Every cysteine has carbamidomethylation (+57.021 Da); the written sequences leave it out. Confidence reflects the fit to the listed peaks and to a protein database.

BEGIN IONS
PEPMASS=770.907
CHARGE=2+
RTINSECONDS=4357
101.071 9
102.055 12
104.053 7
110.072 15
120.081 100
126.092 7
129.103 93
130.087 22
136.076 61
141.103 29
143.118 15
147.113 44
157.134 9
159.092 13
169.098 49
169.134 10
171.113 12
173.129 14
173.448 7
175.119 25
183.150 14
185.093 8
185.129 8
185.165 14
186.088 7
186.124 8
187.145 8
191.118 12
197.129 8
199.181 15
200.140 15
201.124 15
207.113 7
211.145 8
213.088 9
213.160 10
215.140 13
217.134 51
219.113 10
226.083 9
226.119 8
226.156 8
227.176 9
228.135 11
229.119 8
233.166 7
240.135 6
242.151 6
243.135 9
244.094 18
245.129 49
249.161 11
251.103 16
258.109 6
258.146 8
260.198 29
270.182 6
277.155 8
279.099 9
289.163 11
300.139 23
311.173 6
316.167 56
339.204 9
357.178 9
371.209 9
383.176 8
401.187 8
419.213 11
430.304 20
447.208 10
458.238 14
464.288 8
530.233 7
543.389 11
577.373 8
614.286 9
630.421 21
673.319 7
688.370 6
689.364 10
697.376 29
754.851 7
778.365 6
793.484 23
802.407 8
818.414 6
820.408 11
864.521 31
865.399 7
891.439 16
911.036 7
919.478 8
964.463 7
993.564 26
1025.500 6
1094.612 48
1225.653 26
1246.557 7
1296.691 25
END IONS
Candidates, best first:
#1 FPAMTEAYSLGLIK 0.99
Modifications: none
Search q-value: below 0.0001
Residues whose order the peaks leave open: G11-L12
Fragment assignments: 102.06: imm. E, 104.05: imm. M, 120.08: imm. F, 129.10: y1-H2O, 130.09: y1-NH3, 136.08: imm. Y, 141.10: int PA-CO, 143.12: int LG-CO, 147.11: y1, 169.10: int PA, 171.11: int LG, 173.13: int SL-CO, 199.18: int LI-CO, 201.12: int SL, 217.13: a2, 227.18: int LI, 240.14: int SLG-H2O, 245.13: b2, 251.10: int YS, 258.15: int SLG, 260.20: y2, 300.14: int PAM, 316.17: b3, 401.19: int PAMT, 419.21: a4, 430.30: y4, 447.21: b4, 530.23: int PAMTE, 543.39: y5, 630.42: y6, 688.37: y13-H2O++, 697.38: y13++, 793.48: y7, 864.52: y8, 993.56: y9, 1094.61: y10, 1225.65: y11, 1296.69: y12

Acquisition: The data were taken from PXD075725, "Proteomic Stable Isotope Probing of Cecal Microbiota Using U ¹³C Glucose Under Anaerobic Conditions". Experimental condition: organism: mouse cecal microbiota; treatment: 100% U-13C glucose labelling; medium: deoxygenated M9 medium with 0.3 g/L sodium thioglycolate; setting: anaerobic incubation. The proteins were cleaved with trypsin. Run on Orbitrap Fusion Lumos, fragmented with HCD.